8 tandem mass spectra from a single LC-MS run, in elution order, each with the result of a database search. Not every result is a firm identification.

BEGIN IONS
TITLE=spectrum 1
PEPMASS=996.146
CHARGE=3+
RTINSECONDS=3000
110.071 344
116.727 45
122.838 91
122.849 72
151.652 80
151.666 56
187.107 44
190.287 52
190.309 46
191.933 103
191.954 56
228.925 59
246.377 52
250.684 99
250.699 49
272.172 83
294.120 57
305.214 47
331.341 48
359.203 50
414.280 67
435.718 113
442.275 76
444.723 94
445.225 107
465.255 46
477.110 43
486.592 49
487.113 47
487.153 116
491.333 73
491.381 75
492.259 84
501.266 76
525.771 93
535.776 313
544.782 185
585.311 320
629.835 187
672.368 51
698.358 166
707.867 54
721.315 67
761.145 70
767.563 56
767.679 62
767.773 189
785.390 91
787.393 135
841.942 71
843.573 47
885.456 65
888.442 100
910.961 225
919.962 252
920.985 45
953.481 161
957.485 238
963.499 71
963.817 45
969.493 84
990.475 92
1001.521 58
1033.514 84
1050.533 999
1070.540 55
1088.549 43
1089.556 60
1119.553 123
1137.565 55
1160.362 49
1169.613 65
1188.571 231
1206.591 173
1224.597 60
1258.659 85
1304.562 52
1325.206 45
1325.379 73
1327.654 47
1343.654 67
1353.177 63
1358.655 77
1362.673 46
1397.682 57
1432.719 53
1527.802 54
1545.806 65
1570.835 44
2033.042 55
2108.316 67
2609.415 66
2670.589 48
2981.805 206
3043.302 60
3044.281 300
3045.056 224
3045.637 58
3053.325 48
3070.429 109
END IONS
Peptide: (tmtpro)-HTEDTISVASSLHSS(ph)PPASPQNSPR
Confidence in the match: 99%
Calculated monoisotopic mass: 2985.4154 Da | Matched intensity: 54%
Peak assignments: {"imm. H": 110.071, "int SV": 187.107, "y2": 272.172, "whole tag": 305.214, "y3": 359.203, "a1": 414.280, "b5-H2O 2+": 435.718, "b1": 442.275, "b5 2+": 444.723, "b6-H2O 2+": 492.259, "b6 2+": 501.266, "y10 2+": 525.771, "b7-H2O 2+": 535.776, "b7 2+": 544.782, "b8-H2O 2+": 585.311, "b9 2+": 629.835, "b3": 672.368, "y6": 698.358, "b11-H2O 2+": 707.867, "y13 2+": 721.315, "y7": 785.390, "b4": 787.393, "b13 2+": 841.942, "b14 2+": 885.456, "b5": 888.442, "b15-H3PO4 2+": 919.962, "y9": 953.481, "p-NH3 3+": 990.475, "b6": 1001.521, "y10-NH3": 1033.514, "y10": 1050.533, "b7-H2O": 1070.540, "b7": 1088.549, "y11-H3PO4": 1119.553, "b8-H2O": 1169.613, "y12-H3PO4": 1206.591, "b9": 1258.659, "y12": 1304.562, "y13-H3PO4": 1343.654, "b11": 1432.719, "b12-H2O": 1527.802, "b12": 1545.806, "b17-H3PO4": 2033.042}

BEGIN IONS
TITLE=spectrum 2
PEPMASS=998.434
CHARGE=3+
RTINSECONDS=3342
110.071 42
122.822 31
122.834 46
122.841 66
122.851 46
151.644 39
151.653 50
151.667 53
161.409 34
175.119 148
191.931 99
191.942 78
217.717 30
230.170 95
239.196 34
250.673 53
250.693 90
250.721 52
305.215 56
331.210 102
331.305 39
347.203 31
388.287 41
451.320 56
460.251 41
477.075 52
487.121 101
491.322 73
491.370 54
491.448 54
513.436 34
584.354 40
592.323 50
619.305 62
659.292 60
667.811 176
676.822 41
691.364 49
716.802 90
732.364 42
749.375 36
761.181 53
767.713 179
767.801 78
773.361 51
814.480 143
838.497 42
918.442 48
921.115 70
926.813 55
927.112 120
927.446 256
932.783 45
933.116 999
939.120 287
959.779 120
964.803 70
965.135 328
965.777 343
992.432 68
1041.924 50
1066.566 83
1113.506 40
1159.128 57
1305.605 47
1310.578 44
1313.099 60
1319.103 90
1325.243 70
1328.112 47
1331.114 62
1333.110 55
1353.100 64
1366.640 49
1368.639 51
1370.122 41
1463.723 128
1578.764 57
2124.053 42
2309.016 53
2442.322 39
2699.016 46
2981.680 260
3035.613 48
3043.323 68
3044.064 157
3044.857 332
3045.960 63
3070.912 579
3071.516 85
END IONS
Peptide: (tmtpro)-TGES(ph)ARSEDDAAS(ph)GEHDIQIEGVR
Confidence in the match: 45%
Runners-up: (tmtpro)-TGESARS(ph)EDDAAS(ph)GEHDIQIEGVR 40%
The doubt is over which residue is modified.
Peak assignments (best match): {"imm. H": 110.071, "y1": 175.119, "whole tag": 305.215, "y3": 331.210, "y4": 460.251, "b3": 592.323, "b9 2+": 659.292, "b10-H3PO4 2+": 667.811, "b10 2+": 716.802, "y14-H3PO4 2+": 732.364, "y7": 814.480, "p-H3PO4 3+": 965.777, "p-H2O 3+": 992.432, "y9": 1066.566, "y14-H3PO4": 1463.723, "y15-H3PO4": 1578.764}

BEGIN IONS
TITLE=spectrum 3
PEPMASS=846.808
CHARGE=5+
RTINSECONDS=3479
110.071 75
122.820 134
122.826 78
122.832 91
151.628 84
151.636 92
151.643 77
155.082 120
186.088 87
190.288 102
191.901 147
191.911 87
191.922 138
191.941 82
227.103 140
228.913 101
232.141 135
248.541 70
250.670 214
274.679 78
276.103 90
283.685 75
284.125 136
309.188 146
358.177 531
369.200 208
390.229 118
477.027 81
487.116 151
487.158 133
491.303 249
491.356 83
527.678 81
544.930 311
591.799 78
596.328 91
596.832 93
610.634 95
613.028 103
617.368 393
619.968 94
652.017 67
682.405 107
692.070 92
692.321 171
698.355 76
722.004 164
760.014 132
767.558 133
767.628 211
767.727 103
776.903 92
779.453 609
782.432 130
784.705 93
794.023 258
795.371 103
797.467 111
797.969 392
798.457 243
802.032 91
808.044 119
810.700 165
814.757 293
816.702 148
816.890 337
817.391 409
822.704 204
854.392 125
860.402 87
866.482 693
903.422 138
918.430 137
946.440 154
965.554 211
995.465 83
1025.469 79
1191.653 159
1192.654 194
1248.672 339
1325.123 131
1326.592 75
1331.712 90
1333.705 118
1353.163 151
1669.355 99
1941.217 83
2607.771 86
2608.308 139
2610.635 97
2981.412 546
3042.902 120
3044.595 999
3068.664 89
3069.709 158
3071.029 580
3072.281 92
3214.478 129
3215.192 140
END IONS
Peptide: (tmtpro)-SRS(ph)PPSVSPTHDPQSAM(ox)DTSLQGAM(ox)GPEVSPLTVHGR
Confidence in the match: 85%
Runners-up: (tmtpro)-S(ph)RSPPSVSPTHDPQSAM(ox)DTSLQGAM(ox)GPEVSPLTVHGR 5%
The doubt is over which residue is modified.
Calculated monoisotopic mass: 4228.9843 Da | Matched intensity: 38%
Peak assignments (best match): {"imm. H": 110.071, "y2": 232.141, "b2 2+": 274.679, "int GAM(ox)": 276.103, "int GPE": 284.125, "b3-H3PO4 2+": 309.188, "b3 2+": 358.177, "y3": 369.200, "y7 2+": 390.229, "b12 3+": 544.930, "b8 2+": 591.799, "y11 2+": 596.328, "y11 2+ 13C": 596.832, "b3-H3PO4": 617.368, "b14 3+": 619.968, "y6": 682.405, "y13 2+": 698.355, "b18 3+": 760.014, "y7": 779.453, "b4-NH3": 795.371, "b12 2+": 816.890, "b12 2+ 13C": 817.391, "b20 3+": 822.704, "b21 3+": 860.402, "y8": 866.482, "y9": 965.554, "y11": 1191.653, "y11 13C": 1192.654, "y12": 1248.672, "y13-CH4SO": 1331.712}

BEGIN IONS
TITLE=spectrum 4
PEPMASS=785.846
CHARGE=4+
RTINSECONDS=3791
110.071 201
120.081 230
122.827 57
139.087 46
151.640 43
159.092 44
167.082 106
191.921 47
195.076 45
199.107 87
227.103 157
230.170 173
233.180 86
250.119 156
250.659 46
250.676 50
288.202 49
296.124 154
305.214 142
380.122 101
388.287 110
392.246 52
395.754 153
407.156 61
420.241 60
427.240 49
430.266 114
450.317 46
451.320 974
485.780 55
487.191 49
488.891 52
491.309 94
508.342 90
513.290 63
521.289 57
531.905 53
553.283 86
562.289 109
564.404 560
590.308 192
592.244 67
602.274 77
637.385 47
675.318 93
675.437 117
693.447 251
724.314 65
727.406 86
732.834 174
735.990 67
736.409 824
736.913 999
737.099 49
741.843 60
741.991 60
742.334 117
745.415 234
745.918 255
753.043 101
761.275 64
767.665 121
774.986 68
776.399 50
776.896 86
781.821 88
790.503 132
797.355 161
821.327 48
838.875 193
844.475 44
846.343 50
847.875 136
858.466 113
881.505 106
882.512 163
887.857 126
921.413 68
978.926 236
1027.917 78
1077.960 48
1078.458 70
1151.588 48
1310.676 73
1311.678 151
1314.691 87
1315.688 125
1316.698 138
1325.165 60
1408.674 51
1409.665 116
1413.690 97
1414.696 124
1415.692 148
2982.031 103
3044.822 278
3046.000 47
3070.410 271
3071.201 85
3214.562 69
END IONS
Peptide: (tmtpro)-RHS(ph)WHDEDDETFDES(ph)PELK(tmtpro)
Confidence in the match: 99%
Calculated monoisotopic mass: 3139.3459 Da | Matched intensity: 35%
Peak assignments: {"imm. H": 110.071, "imm. F": 120.081, "imm. W": 159.092, "whole tag": 305.214, "y4 2+": 395.754, "b4-H3PO4 2+": 427.240, "y5-H3PO4 2+": 430.266, "y1": 451.320, "b6-H3PO4 2+": 553.283, "y2": 564.404, "b6 2+": 602.274, "b8-H3PO4 2+": 675.318, "y3-H2O": 675.437, "y3": 693.447, "b8 2+": 724.314, "b9-H3PO4 2+": 732.834, "b9 2+": 781.821, "y4": 790.503, "b10-H3PO4 2+": 797.355, "y11-NH3 2+": 838.875, "b10 2+": 846.343, "b11-H3PO4 2+": 847.875, "b11-H2O 2+": 887.857, "b12-H3PO4 2+": 921.413, "b13-H3PO4 2+": 978.926, "b13 2+": 1027.917}

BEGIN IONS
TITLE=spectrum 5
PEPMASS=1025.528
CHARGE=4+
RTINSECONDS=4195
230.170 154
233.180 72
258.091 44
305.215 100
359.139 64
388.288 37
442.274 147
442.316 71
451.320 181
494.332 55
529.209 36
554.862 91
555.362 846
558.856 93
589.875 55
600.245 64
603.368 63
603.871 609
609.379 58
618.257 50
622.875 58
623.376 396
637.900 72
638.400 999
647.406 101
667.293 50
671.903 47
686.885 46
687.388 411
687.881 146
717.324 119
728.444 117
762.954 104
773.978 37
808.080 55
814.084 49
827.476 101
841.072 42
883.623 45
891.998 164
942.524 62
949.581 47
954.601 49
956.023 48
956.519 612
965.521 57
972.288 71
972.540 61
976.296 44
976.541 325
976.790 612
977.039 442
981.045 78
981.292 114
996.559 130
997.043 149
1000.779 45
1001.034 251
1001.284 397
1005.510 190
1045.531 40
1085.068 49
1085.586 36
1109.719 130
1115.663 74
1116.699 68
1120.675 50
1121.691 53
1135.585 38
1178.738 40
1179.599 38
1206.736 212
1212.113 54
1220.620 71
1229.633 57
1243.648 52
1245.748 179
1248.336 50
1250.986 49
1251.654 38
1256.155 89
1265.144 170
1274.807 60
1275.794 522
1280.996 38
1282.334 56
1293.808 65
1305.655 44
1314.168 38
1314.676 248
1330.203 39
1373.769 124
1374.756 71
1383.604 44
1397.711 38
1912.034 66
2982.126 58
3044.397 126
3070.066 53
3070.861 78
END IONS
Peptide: (tmtpro)-HIK(tmtpro)EEPLS(ph)EEEPC(cam)TSTAVPS(ph)PEK(tmtpro)K(tmtpro)
Confidence in the match: 99%
Calculated monoisotopic mass: 4098.0780 Da | Matched intensity: 56%
Peak assignments: {"int PC(cam)": 258.091, "whole tag": 305.215, "int PC(cam)T": 359.139, "b1": 442.274, "y2 2+": 442.316, "y1": 451.320, "b3 2+": 494.332, "b2": 555.362, "b4 2+": 558.856, "y5-H3PO4 2+": 589.875, "int PC(cam)TSTA": 618.257, "b5 2+": 623.376, "y6-H3PO4 2+": 638.400, "b6 2+": 671.903, "y6 2+": 687.388, "b7 2+": 728.444, "b8-H3PO4 2+": 762.954, "y9-H3PO4 2+": 773.978, "b9-H3PO4 2+": 827.476, "y2": 883.623, "b10-H3PO4 2+": 891.998, "b11-H3PO4 2+": 956.519, "y13-H3PO4 2+": 996.559, "p-H3PO4 4+": 1001.034, "p-H3PO4 4+ 13C": 1001.284, "b11 2+": 1005.510, "b13-H3PO4 2+": 1085.068, "y4": 1109.719, "b4": 1116.699, "b14-H3PO4 2+": 1135.585, "y5-H3PO4": 1178.738, "b16-H3PO4 2+": 1229.633, "b5": 1245.748, "b17-H3PO4 2+": 1265.144, "y6-H3PO4": 1275.794, "b18-H3PO4 2+": 1314.676, "y6": 1373.769, "b11-H3PO4": 1912.034}

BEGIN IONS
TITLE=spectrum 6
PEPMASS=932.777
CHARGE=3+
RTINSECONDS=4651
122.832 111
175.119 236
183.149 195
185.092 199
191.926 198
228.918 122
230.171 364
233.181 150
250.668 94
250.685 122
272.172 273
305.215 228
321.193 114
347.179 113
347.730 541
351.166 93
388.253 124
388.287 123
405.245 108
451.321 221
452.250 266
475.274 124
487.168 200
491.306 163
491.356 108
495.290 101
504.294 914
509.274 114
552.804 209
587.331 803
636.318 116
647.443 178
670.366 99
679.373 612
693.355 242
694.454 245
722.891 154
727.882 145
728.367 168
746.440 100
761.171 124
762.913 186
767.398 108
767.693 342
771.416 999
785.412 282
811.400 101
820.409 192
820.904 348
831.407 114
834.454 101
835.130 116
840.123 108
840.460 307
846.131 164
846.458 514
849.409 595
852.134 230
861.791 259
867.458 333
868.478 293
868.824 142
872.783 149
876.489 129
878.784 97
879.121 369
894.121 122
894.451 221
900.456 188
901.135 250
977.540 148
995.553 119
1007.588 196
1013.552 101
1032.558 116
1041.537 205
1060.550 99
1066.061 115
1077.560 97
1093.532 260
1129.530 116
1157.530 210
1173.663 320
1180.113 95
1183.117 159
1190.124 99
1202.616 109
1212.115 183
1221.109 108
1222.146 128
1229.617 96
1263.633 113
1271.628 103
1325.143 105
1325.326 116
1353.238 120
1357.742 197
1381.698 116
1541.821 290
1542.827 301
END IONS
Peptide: (tmtpro)-M(ox)GPSSS(ph)PIPSPSPS(ph)PTDSK(tmtpro)R
Confidence in the match: 80%
Runners-up: (tmtpro)-M(ox)GPSS(ph)SPIPSPSPS(ph)PTDSK(tmtpro)R 15%
The doubt is over which residue is modified.
Peak assignments (best match): {"y1": 175.119, "whole tag": 305.215, "y3 2+": 347.730, "y4 2+": 405.245, "b1": 452.250, "y6-H2O 2+": 495.290, "y6 2+": 504.294, "b2": 509.274, "y8-H3PO4 2+": 587.331, "y8 2+": 636.318, "y10-H3PO4 2+": 679.373, "b4": 693.355, "y3": 694.454, "y11-H3PO4 2+": 722.891, "y10 2+": 728.367, "y12-H3PO4 2+": 771.416, "y12-H2O 2+": 811.400, "y12 2+": 820.409, "y12 2+ 13C": 820.904, "b6-H3PO4": 849.409, "y14-H3PO4 2+": 876.489, "y6": 1007.588, "b8-CH4SO": 1093.532, "a8": 1129.530, "b8": 1157.530, "y8-H3PO4": 1173.663, "y8": 1271.628, "y10-H3PO4": 1357.742, "y12-H3PO4": 1541.821, "y12-H3PO4 13C": 1542.827}

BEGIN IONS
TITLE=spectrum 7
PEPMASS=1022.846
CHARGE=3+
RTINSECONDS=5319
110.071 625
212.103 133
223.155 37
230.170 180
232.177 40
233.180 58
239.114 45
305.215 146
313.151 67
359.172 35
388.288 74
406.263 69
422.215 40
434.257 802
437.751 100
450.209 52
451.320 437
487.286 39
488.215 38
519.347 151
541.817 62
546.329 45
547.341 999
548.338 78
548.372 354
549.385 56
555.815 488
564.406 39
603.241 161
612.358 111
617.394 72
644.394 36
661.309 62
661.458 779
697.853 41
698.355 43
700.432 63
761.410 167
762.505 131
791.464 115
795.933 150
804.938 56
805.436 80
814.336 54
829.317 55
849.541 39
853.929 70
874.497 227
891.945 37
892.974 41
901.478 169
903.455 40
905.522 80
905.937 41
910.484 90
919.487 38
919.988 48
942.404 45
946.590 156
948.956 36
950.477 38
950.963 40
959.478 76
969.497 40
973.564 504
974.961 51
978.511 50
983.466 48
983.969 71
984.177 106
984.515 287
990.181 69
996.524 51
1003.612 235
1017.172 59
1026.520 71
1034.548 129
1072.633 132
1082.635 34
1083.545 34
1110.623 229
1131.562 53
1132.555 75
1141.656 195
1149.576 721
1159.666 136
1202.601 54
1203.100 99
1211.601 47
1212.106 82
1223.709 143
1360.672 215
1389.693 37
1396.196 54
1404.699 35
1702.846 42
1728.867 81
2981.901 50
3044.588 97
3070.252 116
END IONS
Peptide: (tmtpro)-EIPFNEDPNPNTHSS(ph)GPSTPLK(tmtpro)
Confidence in the match: 95%
Calculated monoisotopic mass: 3065.4992 Da | Matched intensity: 58%
Peak assignments: {"imm. H": 110.071, "int PN": 212.103, "int TH": 239.114, "whole tag": 305.215, "int PNT": 313.151, "int PFN": 359.172, "a1": 406.263, "b1": 434.257, "int PNTH": 450.209, "y1": 451.320, "int PFNE": 488.215, "a2": 519.347, "b2": 547.341, "y2": 564.406, "int PFNED": 603.241, "b3": 644.394, "int PNPNTH": 661.309, "y3": 661.458, "y10 2+": 697.853, "y10 2+ 13C": 698.355, "y4": 762.505, "b4": 791.464, "y13-H3PO4 2+": 804.938, "y13-H3PO4 2+ 13C": 805.436, "y5": 849.541, "y13 2+": 853.929, "y15-H3PO4 2+": 910.484, "y6": 946.590, "b14 2+": 948.956, "y15-H2O 2+": 950.477, "y15-NH3 2+": 950.963, "y15 2+": 959.478, "b15-H3PO4 2+": 983.466, "b15-H3PO4 2+ 13C": 983.969, "p-H3PO4 3+": 990.181, "y7": 1003.612, "p-NH3 3+": 1017.172, "b6": 1034.548, "y8-H3PO4": 1072.633, "b7-H2O": 1131.562, "b7-NH3": 1132.555, "b7": 1149.576, "y9-H3PO4": 1159.666, "y20-H3PO4 2+": 1211.601, "y20-H3PO4 2+ 13C": 1212.106, "b9": 1360.672}

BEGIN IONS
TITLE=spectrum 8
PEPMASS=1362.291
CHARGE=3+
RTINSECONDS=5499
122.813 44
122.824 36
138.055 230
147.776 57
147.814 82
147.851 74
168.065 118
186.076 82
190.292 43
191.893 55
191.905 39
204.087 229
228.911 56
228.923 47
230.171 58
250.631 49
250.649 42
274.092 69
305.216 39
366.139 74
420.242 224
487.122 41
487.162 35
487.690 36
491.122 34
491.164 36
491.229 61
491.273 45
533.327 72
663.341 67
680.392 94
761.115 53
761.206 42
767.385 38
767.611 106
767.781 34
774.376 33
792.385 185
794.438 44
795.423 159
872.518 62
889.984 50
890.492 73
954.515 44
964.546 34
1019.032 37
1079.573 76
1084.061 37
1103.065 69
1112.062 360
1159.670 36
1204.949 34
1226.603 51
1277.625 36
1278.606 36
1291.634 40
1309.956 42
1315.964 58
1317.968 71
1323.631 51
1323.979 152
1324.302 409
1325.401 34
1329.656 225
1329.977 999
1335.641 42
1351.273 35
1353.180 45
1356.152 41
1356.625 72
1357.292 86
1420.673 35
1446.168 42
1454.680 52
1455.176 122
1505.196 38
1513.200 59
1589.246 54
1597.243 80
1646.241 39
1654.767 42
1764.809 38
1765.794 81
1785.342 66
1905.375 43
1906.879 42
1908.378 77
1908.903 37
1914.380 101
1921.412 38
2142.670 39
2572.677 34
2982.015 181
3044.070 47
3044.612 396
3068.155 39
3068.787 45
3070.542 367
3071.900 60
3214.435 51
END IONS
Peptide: (tmtpro)-DLFNGLDS(ph)EEENDGEEEVRPSK(tmtpro)DEIGSSSGR
Confidence in the match: 99%
Calculated monoisotopic mass: 4083.8679 Da | Matched intensity: 26%
Peak assignments: {"whole tag": 305.216, "b1": 420.242, "b2": 533.327, "y7": 663.341, "b3": 680.392, "y8-H2O": 774.376, "y8": 792.385, "b4": 794.438, "y14 2+": 889.984, "y14 2+ 13C": 890.492, "y15 2+": 954.515, "b6": 964.546, "y16 2+": 1019.032, "b7": 1079.573, "y18-H2O 2+": 1103.065, "y18 2+": 1112.062, "y20 2+": 1226.603, "b9-H3PO4": 1277.625, "p-H3PO4 3+": 1329.656, "p-NH3 3+": 1356.625, "y24-H3PO4 2+": 1454.680, "y24-H3PO4 2+ 13C": 1455.176, "y27-H3PO4 2+": 1597.243, "y27 2+": 1646.241, "b13-H3PO4": 1764.809, "b30-H3PO4 2+": 1906.879}

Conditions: Sampled organism(s): Mus musculus. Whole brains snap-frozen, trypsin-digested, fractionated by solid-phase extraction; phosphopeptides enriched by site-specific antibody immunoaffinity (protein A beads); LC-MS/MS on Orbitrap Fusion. The peptides result from digestion with trypsin. The peptide ions were fragmented by HCD; the mass spectrometer was Orbitrap Fusion.